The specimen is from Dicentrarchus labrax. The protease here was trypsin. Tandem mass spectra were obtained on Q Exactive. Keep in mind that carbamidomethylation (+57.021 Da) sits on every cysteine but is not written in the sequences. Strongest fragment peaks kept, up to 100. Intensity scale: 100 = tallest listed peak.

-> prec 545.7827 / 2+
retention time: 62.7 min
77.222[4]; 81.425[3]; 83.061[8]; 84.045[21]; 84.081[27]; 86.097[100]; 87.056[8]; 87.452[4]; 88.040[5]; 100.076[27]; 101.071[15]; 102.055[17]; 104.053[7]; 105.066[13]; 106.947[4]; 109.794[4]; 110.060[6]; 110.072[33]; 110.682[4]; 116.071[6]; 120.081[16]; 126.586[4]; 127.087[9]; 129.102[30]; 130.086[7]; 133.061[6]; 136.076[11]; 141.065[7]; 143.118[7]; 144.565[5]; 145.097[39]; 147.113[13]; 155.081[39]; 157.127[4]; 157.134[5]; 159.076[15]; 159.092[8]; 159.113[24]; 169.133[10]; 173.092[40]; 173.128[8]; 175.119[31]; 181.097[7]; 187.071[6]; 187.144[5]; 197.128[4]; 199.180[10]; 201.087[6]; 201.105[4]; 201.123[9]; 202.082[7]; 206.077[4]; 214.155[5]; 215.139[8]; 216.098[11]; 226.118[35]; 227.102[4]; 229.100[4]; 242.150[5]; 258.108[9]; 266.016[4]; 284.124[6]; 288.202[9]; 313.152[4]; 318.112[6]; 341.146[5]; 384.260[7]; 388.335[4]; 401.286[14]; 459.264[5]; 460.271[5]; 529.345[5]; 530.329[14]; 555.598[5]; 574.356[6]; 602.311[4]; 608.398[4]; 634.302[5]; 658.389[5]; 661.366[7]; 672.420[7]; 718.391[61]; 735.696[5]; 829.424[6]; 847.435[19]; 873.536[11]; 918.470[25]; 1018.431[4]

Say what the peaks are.
y1 (175.119) | y2 (288.202) | y3 (401.286) | y4 (530.329) | y5 (661.366) | y6 (718.391) | y7 (847.435) | y8 (918.470) | b2 (173.092) | y3-NH3 (384.260) | y7-H2O (829.424) | b2-H2O (155.081) | b3-H2O (226.118) | a2 (145.097) | internal-EG-CO (159.076) | internal-EG (187.071) | internal-AE (201.087) | internal-AEG (258.108) | internal-EGM (318.112) | imm E-H2O (84.045) | imm L/I (86.097) | imm E (102.055) | imm M (104.053)

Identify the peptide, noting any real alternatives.
#1 ATAEGMELLR (prob. 99%)

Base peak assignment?
What appears at m/z 86.097 is imm L/I, namely the immonium ion of leucine or isoleucine.